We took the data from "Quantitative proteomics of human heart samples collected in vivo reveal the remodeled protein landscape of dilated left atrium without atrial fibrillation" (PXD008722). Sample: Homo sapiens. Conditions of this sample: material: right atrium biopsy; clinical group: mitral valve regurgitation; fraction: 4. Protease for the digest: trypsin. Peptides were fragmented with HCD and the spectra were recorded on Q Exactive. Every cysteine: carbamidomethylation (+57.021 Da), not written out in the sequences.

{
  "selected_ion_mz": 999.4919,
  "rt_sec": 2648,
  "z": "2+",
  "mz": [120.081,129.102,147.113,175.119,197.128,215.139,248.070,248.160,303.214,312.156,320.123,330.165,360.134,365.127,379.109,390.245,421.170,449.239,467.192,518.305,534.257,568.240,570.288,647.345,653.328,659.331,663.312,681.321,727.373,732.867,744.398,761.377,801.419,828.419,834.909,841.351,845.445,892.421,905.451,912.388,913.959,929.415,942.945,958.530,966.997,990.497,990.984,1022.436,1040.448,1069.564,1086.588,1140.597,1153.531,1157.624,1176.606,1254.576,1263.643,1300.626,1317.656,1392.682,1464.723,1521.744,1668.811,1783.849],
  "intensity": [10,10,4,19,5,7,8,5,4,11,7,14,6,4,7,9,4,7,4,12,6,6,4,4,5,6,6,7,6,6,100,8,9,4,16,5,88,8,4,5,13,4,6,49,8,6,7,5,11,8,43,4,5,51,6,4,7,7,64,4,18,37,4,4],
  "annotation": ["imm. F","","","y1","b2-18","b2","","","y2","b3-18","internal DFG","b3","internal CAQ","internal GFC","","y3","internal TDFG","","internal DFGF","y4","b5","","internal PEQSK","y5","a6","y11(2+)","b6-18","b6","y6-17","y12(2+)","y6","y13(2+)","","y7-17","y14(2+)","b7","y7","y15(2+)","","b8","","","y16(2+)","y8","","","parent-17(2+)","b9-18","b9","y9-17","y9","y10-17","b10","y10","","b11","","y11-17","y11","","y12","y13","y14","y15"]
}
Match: LTDFGFCAQITPEQSKR (prob. 0.99)
Modified residues: only the fixed ones; Theoretical neutral mass: 1996.9677 Da; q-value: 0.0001; Order not fixed by the main ion series: none